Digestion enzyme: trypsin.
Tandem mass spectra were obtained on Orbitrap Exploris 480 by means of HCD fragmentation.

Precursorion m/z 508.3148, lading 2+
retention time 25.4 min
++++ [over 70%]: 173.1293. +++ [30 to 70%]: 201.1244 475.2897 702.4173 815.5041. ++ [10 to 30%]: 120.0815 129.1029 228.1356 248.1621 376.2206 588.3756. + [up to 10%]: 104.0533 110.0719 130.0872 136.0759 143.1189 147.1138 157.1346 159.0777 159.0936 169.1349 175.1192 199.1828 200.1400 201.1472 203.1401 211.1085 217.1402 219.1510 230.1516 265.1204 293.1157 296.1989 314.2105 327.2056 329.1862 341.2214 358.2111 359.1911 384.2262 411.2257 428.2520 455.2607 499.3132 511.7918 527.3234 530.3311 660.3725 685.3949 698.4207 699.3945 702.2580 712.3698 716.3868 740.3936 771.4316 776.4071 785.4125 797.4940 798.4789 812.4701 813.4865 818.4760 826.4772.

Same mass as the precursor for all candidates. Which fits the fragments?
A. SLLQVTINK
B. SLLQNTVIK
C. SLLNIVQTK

SLLNIVQTK, candidate C. Matched b and y ions: 6 for A, 5 for B and 10 for C.

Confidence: 0.99
Fragment assignments:
129.1029 → y1-H2O
130.0872 → y1-NH3
147.1138 → y1
173.1293 → a2
200.1400 → LN-CO internal
201.1244 → b2
228.1356 → LN internal
230.1516 → y2-H2O
248.1621 → y2
296.1989 → b3-H2O
314.2105 → b3
327.2056 → NIV internal
329.1862 → VQT internal
341.2214 → LLN internal
358.2111 → y3-H2O
359.1911 → y3-NH3
376.2206 → y3
411.2257 → b4-NH3
428.2520 → b4
455.2607 → NIVQ internal
475.2897 → y4
499.3132 → precursor-H2O 2+
588.3756 → y5
685.3949 → y6-NH3
702.4173 → y6
797.4940 → y7-H2O
798.4789 → y7-NH3
815.5041 → y7